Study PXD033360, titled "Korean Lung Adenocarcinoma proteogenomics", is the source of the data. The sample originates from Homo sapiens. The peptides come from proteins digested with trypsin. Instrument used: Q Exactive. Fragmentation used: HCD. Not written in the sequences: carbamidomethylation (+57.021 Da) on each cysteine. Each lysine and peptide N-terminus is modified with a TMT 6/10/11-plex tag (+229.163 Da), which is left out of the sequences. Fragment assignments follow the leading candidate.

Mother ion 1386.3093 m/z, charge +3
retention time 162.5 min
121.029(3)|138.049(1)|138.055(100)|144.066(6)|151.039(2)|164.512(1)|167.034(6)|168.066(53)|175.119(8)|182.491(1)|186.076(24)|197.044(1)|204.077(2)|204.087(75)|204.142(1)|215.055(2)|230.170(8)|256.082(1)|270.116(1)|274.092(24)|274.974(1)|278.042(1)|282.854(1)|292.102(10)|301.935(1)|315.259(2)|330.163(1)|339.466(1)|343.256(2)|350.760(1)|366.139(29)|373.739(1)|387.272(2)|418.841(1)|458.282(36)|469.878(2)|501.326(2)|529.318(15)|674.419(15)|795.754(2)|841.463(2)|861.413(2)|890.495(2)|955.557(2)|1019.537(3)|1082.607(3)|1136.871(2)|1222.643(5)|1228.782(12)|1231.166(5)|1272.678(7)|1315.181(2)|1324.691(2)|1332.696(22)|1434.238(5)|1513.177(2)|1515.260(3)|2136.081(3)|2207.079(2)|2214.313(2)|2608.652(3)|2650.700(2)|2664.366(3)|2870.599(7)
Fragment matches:
y1: 175.119
y3: 387.272
y6: 674.419
y8: 890.495
y9: 1019.537
b1: 343.256
b2: 458.282
b3: 529.318
b6: 841.463
b8: 1082.607
a1: 315.259
a3: 501.326
HexNAc fragment: 138.055
HexNAc fragment: 144.066
HexNAc-2H2O: 168.066
HexNAc-H2O: 186.076
HexNAc: 204.087
HexHexNAc: 366.139
Y0 2+: 1231.166
Y1 2+: 1332.696
Y2 2+: 1434.238
Y3 2+: 1515.260
whole tag: 230.170
Best hit: LDAPTNLQFVNETDSTVLVR carrying about 1696 Da of N-glycan of unsettled composition - 90%
Measured neutral mass: 4155.906 Da